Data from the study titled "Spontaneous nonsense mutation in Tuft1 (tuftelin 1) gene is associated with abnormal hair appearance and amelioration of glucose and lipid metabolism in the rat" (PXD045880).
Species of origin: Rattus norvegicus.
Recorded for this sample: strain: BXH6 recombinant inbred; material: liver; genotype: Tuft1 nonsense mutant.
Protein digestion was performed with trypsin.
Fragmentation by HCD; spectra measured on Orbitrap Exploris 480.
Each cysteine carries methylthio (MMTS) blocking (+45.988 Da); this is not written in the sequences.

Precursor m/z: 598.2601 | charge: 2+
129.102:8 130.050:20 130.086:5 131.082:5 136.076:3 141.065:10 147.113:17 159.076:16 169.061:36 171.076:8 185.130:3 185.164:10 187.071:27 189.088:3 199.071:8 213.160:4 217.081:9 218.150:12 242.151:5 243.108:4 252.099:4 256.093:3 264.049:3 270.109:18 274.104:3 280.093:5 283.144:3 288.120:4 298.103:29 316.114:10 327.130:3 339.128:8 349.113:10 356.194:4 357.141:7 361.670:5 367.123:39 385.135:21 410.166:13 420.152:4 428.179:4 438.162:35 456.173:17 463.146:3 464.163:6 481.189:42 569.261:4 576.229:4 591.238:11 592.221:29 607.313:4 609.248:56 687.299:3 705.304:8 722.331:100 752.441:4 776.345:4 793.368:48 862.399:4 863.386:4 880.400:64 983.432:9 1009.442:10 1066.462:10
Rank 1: EGESALQNCAK
Probability correct: 0.99
Mods: only the fixed ones | Elemental formula: C46H78N14O19S2 | Monoisotopic mass: 1194.5009 Da | Precursor mass error: +4.0 ppm | Matched intensity: 71% | Backbone bonds with an ion: 9 of 10 | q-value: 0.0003 | From protein: NADH dehydrogenase [ubiquinone] 1 beta subcomplex subunit 10 (Ndufb10, A6HCX0) | Protein positions: 117-127
What each peak is:
129.102 8 y1-H2O
130.050 20 unassigned
130.086 5 y1-NH3
131.082 5 unassigned
136.076 3 unassigned
141.065 10 unassigned
147.113 17 y1
159.076 16 a2
169.061 36 b2-H2O
171.076 8 unassigned
185.130 3 internal AL
185.164 10 unassigned
187.071 27 b2
189.088 3 internal ES-CO
199.071 8 internal ES-H2O
213.160 4 unassigned
217.081 9 internal ES
218.150 12 y2
242.151 5 internal LQ
243.108 4 internal QN
252.099 4 unassigned
256.093 3 internal GES-H2O
264.049 3 internal NC
270.109 18 unassigned
274.104 3 internal GES
280.093 5 unassigned
283.144 3 unassigned
288.120 4 a3
298.103 29 b3-H2O
316.114 10 b3
327.130 3 unassigned
339.128 8 unassigned
349.113 10 unassigned
356.194 4 internal LQN
357.141 7 unassigned
361.670 5 y6^2+
367.123 39 unassigned
385.135 21 b4-H2O
410.166 13 unassigned
420.152 4 unassigned
428.179 4 unassigned
438.162 35 unassigned
456.173 17 b5-H2O
463.146 3 internal QNCA
464.163 6 y4-NH3
481.189 42 y4
569.261 4 b6-H2O
576.229 4 unassigned
591.238 11 unassigned
592.221 29 y5-NH3
607.313 4 unassigned
609.248 56 y5
687.299 3 unassigned
705.304 8 y6-NH3
722.331 100 y6
752.441 4 unassigned
776.345 4 y7-NH3
793.368 48 y7
862.399 4 unassigned
863.386 4 unassigned
880.400 64 y8
983.432 9 unassigned
1009.442 10 y9
1066.462 10 y10